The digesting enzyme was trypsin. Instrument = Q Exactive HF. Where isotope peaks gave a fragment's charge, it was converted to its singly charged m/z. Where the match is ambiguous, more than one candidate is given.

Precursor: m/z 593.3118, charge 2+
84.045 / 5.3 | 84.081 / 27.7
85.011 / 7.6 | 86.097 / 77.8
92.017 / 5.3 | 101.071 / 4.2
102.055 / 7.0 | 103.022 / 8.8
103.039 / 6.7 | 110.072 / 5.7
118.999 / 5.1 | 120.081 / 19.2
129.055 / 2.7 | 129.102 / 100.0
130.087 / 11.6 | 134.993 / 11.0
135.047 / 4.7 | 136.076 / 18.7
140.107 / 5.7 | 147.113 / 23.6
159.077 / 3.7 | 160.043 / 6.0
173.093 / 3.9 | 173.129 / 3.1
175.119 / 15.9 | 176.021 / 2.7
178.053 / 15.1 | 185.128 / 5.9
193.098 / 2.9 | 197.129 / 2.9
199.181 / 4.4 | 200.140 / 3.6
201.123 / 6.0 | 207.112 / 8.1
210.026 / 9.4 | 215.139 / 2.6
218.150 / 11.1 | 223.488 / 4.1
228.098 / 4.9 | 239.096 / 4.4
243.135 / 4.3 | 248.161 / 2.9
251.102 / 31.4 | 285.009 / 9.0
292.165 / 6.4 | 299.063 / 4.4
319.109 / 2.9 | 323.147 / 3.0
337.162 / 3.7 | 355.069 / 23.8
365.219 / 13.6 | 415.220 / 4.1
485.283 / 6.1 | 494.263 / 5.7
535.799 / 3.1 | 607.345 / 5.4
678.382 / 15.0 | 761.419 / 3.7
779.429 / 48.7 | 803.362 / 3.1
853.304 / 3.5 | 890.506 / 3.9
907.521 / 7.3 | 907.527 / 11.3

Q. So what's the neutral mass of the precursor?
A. Using (m/z − 1.00728) × 2, the mass is 1184.609 Da.

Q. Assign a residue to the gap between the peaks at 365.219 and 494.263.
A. Gap: 129.044 | Match: glutamate (E) | Residue mass: 129.043

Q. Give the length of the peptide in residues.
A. The peptide has 10 residues.

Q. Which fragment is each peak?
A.
  147.113 y1
  218.150 y2
  365.219 y3
  494.263 y4
  607.345 y5
  678.382 y6
  779.429 y7
  907.527 y8
  535.799 y9(2+)
  129.102 y1-H2O
  130.087 y1-NH3
  200.140 y2-H2O
  201.123 y2-NH3
  761.419 y7-H2O
  890.506 y8-NH3
  251.102 a2
  173.093 int. TA
  185.128 int. AL
  215.139 int. LE-CO
  243.135 int. LE
  292.165 int. YK
  415.220 int. TALE
  84.045 immonium E-H2O
  84.081 immonium K-NH3
  86.097 immonium L/I
  102.055 immonium E
  120.081 immonium F
  136.076 immonium Y

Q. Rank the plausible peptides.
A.
  DYKTALEFAK | very high, 99%

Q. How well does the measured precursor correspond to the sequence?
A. The error is +1.1 ppm, given a calculated m/z of 593.3111.

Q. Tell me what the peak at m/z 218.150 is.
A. m/z 218.150 = y2; the last 2 residues (AK), charge 1+.

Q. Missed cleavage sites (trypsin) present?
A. It contains 1, located after K3.

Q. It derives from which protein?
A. Inosine-5'-monophosphate dehydrogenase 3 (IMD3, P50095, Saccharomyces cerevisiae), residues 6 to 15.